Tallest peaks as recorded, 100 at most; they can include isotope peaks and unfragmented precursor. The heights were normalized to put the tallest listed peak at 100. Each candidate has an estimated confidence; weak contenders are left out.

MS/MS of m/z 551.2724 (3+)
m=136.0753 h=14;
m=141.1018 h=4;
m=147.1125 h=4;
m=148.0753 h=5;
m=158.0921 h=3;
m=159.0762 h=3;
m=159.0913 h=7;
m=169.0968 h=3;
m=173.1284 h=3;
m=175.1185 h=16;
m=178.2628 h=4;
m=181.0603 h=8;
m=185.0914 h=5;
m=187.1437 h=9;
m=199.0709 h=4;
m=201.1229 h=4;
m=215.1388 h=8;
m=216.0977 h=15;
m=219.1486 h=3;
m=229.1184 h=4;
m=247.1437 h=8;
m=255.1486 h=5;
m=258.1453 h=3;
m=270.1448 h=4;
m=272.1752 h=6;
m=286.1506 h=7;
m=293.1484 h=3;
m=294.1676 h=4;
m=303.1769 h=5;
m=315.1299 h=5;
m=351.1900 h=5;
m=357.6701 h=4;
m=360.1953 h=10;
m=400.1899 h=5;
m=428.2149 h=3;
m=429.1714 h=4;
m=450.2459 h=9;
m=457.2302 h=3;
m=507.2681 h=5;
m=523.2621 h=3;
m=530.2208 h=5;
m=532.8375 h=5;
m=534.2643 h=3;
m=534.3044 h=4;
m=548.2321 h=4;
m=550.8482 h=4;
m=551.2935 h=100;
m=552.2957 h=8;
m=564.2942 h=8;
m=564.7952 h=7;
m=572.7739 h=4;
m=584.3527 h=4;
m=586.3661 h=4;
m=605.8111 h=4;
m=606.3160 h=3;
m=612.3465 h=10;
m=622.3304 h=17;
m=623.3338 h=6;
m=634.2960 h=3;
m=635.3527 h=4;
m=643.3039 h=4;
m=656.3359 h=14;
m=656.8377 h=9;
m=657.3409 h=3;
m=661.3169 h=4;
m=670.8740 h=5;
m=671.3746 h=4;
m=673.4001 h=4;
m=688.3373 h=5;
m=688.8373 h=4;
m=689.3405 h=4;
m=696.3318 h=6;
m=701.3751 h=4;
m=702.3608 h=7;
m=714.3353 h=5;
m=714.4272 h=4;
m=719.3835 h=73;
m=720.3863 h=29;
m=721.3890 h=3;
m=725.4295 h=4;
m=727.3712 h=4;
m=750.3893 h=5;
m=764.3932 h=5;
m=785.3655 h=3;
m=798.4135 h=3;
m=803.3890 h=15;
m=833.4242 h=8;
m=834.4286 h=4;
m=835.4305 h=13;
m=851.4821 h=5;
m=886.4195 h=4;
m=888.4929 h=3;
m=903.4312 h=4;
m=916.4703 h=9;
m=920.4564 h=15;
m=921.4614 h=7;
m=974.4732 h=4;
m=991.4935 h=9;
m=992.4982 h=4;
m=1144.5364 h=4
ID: SQSSGTLASNPATFQR - almost certain, 99%
Modifications: none
Monoisotopic mass: 1650.7962 Da
Precursor mass error: -0.5 ppm
Explained intensity: 43%
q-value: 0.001
Protein: Decreased expression in renal and prostate cancer protein (DERPC, P0CG12)
Location: 372-387
Organism: Homo sapiens
Cleavage: one end was not made by the enzyme
Annotation: 175.1185 is y1; 303.1769 is y2; 450.2459 is y3; 622.3304 is y5; 719.3835 is y6; 360.1953 is y6^2; 833.4242 is y7; 920.4564 is y8; 991.4935 is y9; 216.0977 is b2; 548.2321 is b6; 661.3169 is b7; 158.0921 is y1-17; 286.1506 is y2-17; 534.2643 is y4-17; 701.3751 is y6-18; 702.3608 is y6-17; 351.1900 is y6-18^2; 903.4312 is y8-17; 974.4732 is y9-17; 199.0709 is b2-17; 429.1714 is b5-18; 530.2208 is b6-18; 643.3039 is b7-18; 714.3353 is b8-18; 141.1018 is internal-PA-28; 159.0762 is internal-GT; 169.0968 is internal-PA; 187.1437 is internal-TL-28; 215.1388 is internal-TL; 270.1448 is internal-PAT; 623.3338 is y5 M+1; 720.3863 is y6 M+1; 721.3890 is y6 M+2; 834.4286 is y7 M+1; 921.4614 is y8 M+1; 992.4982 is y9 M+1

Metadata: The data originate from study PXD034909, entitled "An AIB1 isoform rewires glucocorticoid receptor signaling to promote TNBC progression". The sample analysed here came from Homo sapiens. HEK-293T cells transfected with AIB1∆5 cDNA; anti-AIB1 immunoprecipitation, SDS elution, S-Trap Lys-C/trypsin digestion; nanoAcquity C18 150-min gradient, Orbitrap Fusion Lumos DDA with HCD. Sample conditions: strain: HEK-293T; material: cells; genotype: transient overexpression of murine AIB1 exon 5 skipped isoform (AIB1∆5); time: 24 h after transfection; treatment: pull-down with anti-AIB1 antibody; extract: AIB1 immunoprecipitate. Digested with trypsin. Tandem mass spectra were obtained on Orbitrap Fusion Lumos by means of HCD fragmentation.